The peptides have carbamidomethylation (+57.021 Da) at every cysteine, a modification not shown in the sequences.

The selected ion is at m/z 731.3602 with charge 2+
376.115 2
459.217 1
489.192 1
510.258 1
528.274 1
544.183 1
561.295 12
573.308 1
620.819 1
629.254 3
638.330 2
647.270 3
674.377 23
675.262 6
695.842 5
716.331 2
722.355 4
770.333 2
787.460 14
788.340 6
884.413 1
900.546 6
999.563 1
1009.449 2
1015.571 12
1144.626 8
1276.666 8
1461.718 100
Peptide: ADMEDLLLGGDGKK
Probability correct: 0.99
Alternative assignments: nothing close
Modified residues: none | Formula: C61H104N16O23S | Calculated mass: 1460.7181 Da | Explained intensity: 85% | Backbone bonds with an ion: 7 of 13 | Taxon: Periconia digitata
Fragment matches:
561.295,y6
674.377,y7
787.460,y8
900.546,y9
1015.571,y10
638.330,y12²⁺
695.842,y13²⁺
675.262,b6
788.340,b7
770.333,b7-H2O
647.270,a6
722.355,precursor-H2O²⁺
1461.718,precursor
376.115,DME internal

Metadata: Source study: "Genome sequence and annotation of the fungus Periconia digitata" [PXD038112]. The sample comes from Periconia digitata. Conditions of this sample: strain: Y3 (CNCM I-4278); material: mycelium. Proteolytic enzyme: trypsin. Measurements were performed with timsTOF Pro as the instrument.